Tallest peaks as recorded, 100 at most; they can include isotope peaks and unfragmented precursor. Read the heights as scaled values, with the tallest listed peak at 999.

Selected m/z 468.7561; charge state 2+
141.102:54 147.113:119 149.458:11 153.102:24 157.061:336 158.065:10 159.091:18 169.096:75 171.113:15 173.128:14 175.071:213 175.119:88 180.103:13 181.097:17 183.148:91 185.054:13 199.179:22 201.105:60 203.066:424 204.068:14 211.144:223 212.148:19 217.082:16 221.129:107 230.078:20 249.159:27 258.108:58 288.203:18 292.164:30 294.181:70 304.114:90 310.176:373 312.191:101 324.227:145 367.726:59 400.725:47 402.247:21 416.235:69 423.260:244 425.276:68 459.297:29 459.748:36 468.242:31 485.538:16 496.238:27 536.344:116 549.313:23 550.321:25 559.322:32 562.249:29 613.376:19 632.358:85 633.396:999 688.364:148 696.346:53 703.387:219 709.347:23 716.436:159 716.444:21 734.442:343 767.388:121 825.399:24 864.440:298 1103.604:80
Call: SDTPLIYK (high)
Modifications: none | Elemental formula: C43H69N9O14 | Calculated monoisotopic mass: 935.4964 Da | Precursor error: +1.3 ppm | Bond coverage: 6 of 7 | From protein: Isoleucine--tRNA ligase, cytoplasmic (IARS1, P41252) | Residues: 403-410 | Order not shown by the fragments: S1-D2
Fragment ions:
- y1, 147.113
- y2, 310.176
- y3, 423.260
- y4, 536.344
- y5, 633.396
- y6, 734.442
- y6^2+, 367.726
- b2, 203.066
- b3, 304.114
- y2-H2O, 292.164
- y6-H2O, 716.436
- y7-H2O^2+, 416.235
- b2-H2O, 185.054
- b5-H2O, 496.238
- a2, 175.071
- p-H2O^2+, 459.748
- internal-PL-CO, 183.148
- internal-PL, 211.144
- internal-DT, 217.082
- internal-TPL-H2O, 294.181
- internal-TPL, 312.191
- internal-PLI, 324.227
- internal-TPLI, 425.276
- b2 iso1, 204.068
- internal-PL iso1, 212.148

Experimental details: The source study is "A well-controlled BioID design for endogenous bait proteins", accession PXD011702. organism=Homo sapiens. HCT116 cells, doxorubicin 1 µM and biotin 50 µM for 24 h, RIPA lysis, streptavidin bead enrichment of biotinylated proteins, on-bead trypsin digestion, label-free LC-MS/MS on Q Exactive (HCD). Sample conditions: strain: HCT116; material: cells; treatment: doxorubicin and biotin; dose: doxorubicin 1 µM; biotin 50 µM; time: 24 h; medium: McCoy's 5A with dialyzed FBS; extract: streptavidin enrichment of biotinylated proteins. Enzyme used for proteolysis: trypsin. Run on Q Exactive. The software merged each recognised isotope cluster into one peak at charge 1.